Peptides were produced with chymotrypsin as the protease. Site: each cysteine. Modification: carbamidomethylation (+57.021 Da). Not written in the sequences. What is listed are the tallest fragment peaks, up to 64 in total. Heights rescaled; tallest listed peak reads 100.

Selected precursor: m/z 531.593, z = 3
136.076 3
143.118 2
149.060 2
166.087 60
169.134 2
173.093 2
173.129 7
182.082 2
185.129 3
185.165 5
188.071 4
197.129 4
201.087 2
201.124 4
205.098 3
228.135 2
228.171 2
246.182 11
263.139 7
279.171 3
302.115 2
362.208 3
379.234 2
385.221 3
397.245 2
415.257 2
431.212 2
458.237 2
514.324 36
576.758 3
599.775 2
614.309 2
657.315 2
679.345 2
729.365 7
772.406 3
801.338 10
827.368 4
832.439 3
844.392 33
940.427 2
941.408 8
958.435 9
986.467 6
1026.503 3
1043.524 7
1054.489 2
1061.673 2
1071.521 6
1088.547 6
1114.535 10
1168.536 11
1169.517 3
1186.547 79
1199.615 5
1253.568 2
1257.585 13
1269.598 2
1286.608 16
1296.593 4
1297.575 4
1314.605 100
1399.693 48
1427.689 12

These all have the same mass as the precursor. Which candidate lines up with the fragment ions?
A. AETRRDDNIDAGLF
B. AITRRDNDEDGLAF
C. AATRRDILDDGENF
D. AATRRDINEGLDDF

Answer: A (AETRRDDNIDAGLF). Matched b and y ions per candidate: 12 for A, 5 for B, 3 for C and 2 for D.

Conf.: very strong, 98%
Peak annotations:
b12	1314.605
b10	1186.547
y1	166.087
a13	1399.693
b7	844.392
a12	1286.608
b11	1257.585
b13	1427.689
b10-H2O	1168.536
b8	958.435
b8-NH3	941.408
a9	1043.524
b6	729.365
b9	1071.521
b12-H2O	1296.593
b7-NH3	827.368
b12-NH3	1297.575
y2	279.171
b10-NH3	1169.517
b8-H2O	940.427
b9-NH3	1054.489
b2	201.087
a2	173.093
b4	458.237
internal NI	228.135